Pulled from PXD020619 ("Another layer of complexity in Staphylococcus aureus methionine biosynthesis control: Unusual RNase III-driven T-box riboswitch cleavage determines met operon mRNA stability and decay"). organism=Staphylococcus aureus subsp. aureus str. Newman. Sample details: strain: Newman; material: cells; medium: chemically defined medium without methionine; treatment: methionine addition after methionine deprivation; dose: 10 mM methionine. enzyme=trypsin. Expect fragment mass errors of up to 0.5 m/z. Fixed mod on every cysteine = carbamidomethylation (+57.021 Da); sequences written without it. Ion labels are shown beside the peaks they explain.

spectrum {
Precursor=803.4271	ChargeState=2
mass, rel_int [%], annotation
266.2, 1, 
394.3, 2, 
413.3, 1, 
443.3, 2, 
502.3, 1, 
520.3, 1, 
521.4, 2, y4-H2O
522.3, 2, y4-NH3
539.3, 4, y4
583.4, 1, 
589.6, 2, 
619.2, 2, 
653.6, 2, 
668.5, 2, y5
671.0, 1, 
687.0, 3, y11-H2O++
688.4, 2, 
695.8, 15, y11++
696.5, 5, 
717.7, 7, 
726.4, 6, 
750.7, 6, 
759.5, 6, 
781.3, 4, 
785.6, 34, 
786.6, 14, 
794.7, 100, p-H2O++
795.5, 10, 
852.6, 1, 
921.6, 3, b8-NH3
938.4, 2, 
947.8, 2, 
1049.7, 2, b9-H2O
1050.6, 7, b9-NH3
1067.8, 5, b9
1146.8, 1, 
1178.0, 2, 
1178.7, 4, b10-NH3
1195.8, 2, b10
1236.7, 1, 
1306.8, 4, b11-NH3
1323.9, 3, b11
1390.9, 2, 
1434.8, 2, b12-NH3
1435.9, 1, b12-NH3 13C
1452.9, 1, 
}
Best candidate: QSPFAQR(+10)IEQQQK(+8) (very high)
Modifications: a heavy SILAC label on R7 and a heavy SILAC label on K13 | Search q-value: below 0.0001 | Source protein: 5-methyltetrahydropteroyltriglutamate--homocysteine methyltransferase (metE, A6QE38) | Protein positions: 396-408 | Neutral mass: 1604.840 Da | Stretches of unproven order: Q1-S2, P3-I8, Q12-K13